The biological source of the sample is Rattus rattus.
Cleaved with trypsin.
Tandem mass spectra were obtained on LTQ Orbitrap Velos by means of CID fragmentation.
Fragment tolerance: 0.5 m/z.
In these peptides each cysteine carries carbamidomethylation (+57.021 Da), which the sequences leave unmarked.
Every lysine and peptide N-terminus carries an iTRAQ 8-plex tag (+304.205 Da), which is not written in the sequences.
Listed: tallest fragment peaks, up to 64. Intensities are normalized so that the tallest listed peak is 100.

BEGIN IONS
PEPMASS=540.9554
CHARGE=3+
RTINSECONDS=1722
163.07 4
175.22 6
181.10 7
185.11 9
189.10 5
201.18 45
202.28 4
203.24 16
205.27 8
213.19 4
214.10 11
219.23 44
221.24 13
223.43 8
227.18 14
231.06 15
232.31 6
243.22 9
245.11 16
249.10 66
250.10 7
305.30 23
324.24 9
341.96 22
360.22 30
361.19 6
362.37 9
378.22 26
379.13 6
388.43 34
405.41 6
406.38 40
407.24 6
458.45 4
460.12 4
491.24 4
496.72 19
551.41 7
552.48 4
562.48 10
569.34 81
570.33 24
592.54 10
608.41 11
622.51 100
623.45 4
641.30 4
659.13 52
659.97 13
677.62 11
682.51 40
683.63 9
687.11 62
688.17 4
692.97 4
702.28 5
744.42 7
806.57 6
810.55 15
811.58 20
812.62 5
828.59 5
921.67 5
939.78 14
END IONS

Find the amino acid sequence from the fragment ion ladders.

The neutral mass of the precursor (m/z 540.9554, 3+) is 1619.844 Da.

The y ladder begins at 19.018 (water plus a proton) and is read from the C-terminus:
y2 249.10: +230.08 = tentatively D + D, or E + T, or M + V, order unknown
y3 378.22: +129.12 = E
y4 810.55: +432.33 = K(+304.21)
From the end of the y ladder to the whole peptide (MH+): 810.30 = an open gap

Take a proton (1.007) as the start and read the b series from the N-terminus:
b2 569.34: +568.33 = tentatively T + Y, after taking off the terminal +304.21, order unknown
b3 682.51: +113.17 = L/I
b4 811.58: +129.07 = E

What the steps support is (568.33 Da)LEKE(230.08 Da); they leave the rest open. Mass does not tell L from I, so L stands for either.

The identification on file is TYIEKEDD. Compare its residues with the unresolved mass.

[iTRAQ8plex]-TY weighs 568.316, for the gap of 568.33.
DD weighs 230.054, for the gap of 230.08.
Whole peptide: calculated 1619.850 Da, measured 1619.844.

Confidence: very strong, 99%
Peak labels:
- 249.10: y2
- 378.22: y3
- 810.55: y4
- 608.41: y7^2
- 569.34: b2
- 682.51: b3
- 341.96: b3^2
- 811.58: b4
- 622.51: b5^2
- 687.11: b6^2
- 744.42: b7^2
- 360.22: y3-H2O
- 551.41: b2-H2O
- 406.38: b1 or b4^2
- 361.19: y3-H2O+i
- 379.13: y3+i
- 570.33: b2+i
- 683.63: b3+i
- 812.62: b4+i